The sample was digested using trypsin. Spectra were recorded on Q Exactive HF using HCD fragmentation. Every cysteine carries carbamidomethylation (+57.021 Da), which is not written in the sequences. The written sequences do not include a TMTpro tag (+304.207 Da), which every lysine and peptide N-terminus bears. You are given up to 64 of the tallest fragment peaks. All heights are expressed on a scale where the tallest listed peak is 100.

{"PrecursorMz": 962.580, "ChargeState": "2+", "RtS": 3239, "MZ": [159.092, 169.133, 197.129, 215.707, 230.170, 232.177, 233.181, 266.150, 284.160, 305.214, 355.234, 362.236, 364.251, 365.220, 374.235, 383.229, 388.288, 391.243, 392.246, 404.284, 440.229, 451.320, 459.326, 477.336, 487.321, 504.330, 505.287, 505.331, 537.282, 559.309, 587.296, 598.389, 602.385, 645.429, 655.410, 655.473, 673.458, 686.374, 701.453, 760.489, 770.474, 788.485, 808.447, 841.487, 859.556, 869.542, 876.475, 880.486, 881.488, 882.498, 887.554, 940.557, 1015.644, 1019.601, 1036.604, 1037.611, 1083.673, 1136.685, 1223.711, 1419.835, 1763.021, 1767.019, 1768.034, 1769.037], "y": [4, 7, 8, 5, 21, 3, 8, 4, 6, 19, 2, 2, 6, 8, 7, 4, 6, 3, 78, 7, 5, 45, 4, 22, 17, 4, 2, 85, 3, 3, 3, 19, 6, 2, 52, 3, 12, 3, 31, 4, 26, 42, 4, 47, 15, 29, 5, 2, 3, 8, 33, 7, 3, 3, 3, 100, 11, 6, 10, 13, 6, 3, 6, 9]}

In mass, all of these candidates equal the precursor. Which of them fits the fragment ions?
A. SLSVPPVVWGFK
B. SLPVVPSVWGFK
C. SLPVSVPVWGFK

Selected: C, SLPVSVPVWGFK. The number of matched b and y ions is 11 for A, 12 for B and 16 for C.

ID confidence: 99%
Ion assignments:
ion	m/z
imm W	159.092
int PV-CO	169.133
int PV	197.129
int PVS-H2O	266.150
int PVS	284.160
whole tag	305.214
a1	364.251
int PVSV	383.229
b1	392.246
int PVWG	440.229
y1	451.320
a2	477.336
b2-H2O	487.321
b2	505.331
int PVWGF	587.296
y2	598.389
b3	602.385
y3	655.410
a4	673.458
b4	701.453
a5	760.489
b5-H2O	770.474
b5	788.485
y4	841.487
a6	859.556
b6-H2O	869.542
b6	887.554
y5	940.557
y6	1037.611
b8	1083.673
y7	1136.685
y8	1223.711
y10	1419.835